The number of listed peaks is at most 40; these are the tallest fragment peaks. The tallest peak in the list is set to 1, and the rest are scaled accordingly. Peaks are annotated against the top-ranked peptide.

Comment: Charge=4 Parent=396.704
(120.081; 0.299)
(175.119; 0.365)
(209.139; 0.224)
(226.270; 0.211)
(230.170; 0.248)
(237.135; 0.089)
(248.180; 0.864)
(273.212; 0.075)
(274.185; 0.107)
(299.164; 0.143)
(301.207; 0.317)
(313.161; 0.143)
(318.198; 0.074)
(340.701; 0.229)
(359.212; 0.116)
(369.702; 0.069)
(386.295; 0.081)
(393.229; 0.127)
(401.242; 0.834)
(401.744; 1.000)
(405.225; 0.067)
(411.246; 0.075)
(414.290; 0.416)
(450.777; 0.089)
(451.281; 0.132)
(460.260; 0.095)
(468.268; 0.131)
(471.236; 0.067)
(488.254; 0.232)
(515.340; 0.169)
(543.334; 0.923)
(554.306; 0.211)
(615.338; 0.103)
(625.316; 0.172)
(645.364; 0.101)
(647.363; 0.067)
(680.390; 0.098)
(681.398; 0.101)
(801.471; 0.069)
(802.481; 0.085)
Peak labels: imm F = 120.08; y1 = 175.12; intact tag = 230.17; y2 = 274.19; b3^2 = 313.16; b1 = 359.21; b4^2 = 369.70; b5^2 = 405.23; y3 = 411.25; a2 = 460.26; y4 = 468.27; b2 = 488.25; y5 = 615.34; b3 = 625.32
Ranking:
* [TMT6plex]-EEHLAC[Carbamidomethyl]FGHVR 99%
PTMs: a TMT 6/10/11-plex tag on the N-terminus and carbamidomethylation on C6
Chemical formula: C66[13C]4H107N20[15N]O19S
Monoisotopic mass: 1582.7877 Da
Backbone bonds with an ion: 10 of 10
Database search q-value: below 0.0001
Protein match: Coiled-coil domain-containing protein 97 (CCDC97, Q96F63)
Location: 117-127
Order taken from the database: none

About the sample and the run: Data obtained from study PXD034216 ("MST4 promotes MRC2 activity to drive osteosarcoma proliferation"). The sample under study is from Homo sapiens. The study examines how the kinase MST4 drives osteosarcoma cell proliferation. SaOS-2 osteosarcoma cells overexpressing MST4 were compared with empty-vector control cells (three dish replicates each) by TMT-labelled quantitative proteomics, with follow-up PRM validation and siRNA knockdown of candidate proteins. Protease used: trypsin. Fragmentation: HCD; instrument: Orbitrap Fusion.